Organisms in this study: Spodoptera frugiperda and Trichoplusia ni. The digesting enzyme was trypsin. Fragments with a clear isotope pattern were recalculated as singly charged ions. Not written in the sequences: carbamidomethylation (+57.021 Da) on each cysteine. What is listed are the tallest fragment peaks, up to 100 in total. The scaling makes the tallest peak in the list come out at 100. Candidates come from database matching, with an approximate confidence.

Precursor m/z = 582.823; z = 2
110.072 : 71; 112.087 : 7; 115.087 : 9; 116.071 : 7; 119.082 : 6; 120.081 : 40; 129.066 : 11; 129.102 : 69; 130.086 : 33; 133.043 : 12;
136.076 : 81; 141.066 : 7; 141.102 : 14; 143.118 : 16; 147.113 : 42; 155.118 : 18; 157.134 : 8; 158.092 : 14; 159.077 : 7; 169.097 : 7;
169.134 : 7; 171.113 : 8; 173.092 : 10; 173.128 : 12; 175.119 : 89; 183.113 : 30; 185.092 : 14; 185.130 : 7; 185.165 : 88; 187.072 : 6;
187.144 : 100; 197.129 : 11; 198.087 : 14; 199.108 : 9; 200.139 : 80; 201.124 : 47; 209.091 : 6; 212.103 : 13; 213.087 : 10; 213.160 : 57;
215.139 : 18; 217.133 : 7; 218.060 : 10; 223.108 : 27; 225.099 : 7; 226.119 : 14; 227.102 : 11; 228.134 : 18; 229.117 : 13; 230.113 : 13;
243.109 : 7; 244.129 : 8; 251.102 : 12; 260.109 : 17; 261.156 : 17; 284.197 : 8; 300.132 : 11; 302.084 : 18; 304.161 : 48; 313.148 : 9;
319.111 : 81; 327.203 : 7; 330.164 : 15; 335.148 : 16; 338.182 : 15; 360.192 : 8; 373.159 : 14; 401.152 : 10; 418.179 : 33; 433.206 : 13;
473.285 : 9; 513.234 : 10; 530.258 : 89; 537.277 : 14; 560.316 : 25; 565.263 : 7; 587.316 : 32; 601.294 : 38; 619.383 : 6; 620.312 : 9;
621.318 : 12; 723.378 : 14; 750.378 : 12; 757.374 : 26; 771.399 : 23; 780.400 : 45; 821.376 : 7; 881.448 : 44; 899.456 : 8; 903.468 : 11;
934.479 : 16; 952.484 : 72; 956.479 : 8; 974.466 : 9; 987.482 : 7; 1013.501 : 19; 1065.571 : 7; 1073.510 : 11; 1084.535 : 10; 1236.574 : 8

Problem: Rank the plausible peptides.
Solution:
* VLATGYSGQLR [99%]

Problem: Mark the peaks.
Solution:
112.087 imm R-NH3
136.076 imm Y
158.092 y1-NH3
175.119 y1
185.165 a2
212.103 int ATG-H2O
213.160 b2
230.113 int ATG
284.197 b3
473.285 y4
560.316 y5
587.316 b6-H2O
723.378 y6
780.400 y7
881.448 y8
934.479 y9-H2O
952.484 y9
1065.571 y10

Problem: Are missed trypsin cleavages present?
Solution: None.